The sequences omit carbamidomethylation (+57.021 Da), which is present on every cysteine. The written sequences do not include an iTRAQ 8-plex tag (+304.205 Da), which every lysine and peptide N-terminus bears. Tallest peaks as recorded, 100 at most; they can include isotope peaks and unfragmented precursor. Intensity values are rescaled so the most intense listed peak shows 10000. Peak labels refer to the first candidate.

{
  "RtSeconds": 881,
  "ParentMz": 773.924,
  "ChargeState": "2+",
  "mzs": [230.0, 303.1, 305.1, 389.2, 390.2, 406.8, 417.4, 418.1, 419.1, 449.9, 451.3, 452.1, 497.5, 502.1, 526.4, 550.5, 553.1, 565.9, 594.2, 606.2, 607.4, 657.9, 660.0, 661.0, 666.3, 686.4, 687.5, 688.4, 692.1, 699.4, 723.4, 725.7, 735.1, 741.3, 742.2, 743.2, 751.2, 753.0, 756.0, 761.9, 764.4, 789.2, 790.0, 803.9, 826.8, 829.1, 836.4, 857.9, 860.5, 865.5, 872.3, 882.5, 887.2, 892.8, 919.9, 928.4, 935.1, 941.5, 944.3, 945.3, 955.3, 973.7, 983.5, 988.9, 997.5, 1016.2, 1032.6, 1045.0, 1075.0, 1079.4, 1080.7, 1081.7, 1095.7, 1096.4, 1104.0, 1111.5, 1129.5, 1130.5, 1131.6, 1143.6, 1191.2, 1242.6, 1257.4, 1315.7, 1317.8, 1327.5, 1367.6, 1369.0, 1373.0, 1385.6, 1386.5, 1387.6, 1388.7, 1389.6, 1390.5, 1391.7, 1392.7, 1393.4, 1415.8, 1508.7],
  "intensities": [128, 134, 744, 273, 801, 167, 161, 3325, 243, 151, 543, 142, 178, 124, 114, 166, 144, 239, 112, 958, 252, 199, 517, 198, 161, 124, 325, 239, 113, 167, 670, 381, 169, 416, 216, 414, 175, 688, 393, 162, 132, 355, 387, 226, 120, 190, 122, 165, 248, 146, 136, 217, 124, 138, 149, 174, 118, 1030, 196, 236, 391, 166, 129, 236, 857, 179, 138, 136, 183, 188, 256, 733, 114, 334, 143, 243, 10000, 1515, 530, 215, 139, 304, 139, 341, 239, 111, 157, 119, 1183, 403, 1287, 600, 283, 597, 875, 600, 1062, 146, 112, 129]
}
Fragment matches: 606.2 (y5+), 945.3 (y8+), 1129.5 (y10+), 418.1 (b1+), 941.5 (b6+), 1111.5 (y10-H2O+), 390.2 (a1+), 419.1 (b1+ isotope), 607.4 (y5+ isotope), 1130.5 (y10+ isotope)
Best hit: LPSPLESQTDR (99%)
Share of listed intensity explained: 41%
Bonds covered: 3 of 10
Species: Saccharomyces cerevisiae
Order taken from the database: P2-S3, P4-E6, S7-R11

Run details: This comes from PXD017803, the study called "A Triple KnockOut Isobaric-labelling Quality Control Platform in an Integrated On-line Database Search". This sample is of Saccharomyces cerevisiae origin. Cleaved with trypsin. These are CID spectra. Fragment m/z values are accurate only to about 0.5.